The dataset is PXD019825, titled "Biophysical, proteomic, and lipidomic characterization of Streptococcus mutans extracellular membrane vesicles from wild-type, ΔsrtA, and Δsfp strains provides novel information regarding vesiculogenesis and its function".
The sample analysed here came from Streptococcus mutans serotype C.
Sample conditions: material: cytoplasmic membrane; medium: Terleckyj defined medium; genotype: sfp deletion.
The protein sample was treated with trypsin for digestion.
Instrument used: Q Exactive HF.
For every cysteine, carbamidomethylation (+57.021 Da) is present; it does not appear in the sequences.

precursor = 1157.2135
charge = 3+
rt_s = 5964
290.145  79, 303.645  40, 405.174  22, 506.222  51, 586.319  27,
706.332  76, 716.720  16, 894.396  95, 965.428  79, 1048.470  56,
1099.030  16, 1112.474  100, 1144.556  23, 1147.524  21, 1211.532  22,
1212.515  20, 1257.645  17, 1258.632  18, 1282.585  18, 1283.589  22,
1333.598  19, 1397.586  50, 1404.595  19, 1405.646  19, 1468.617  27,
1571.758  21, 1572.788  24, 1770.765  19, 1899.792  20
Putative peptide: IKTENPGFDAALNTVQSSQADAVM[Oxidation]AGMSITDDR
Conf.: 90%
Also possible: none
PTMs: oxidation on M24
Molecular formula: C143H233N41O55S2
Theoretical neutral mass: 3468.6137 Da
Precursor error: +1.4 ppm
Matched intensity: 77%
Cleavages seen: 15 of 32
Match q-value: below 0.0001
From protein: ABC transporter substrate-binding protein/permease (IGS65_004085, A0AAX1K5A2)
Taxon: Streptococcus mutans
Measured neutral mass: 3468.619 Da
Fragment matches: 290.145 is y2; 405.174 is y3; 506.222 is y4; 706.332 is y6; 894.396 is y8; 965.428 is y9; 1112.474 is y10; 1211.532 is y11; 1282.585 is y12; 1397.586 is y13; 1468.617 is y14; 1770.765 is y17; 586.319 is b5; 1144.556 is b11; 1257.645 is b12; 1048.470 is y10-CH4SO; 1333.598 is y13-CH4SO; 1283.589 is y25-NH3^2+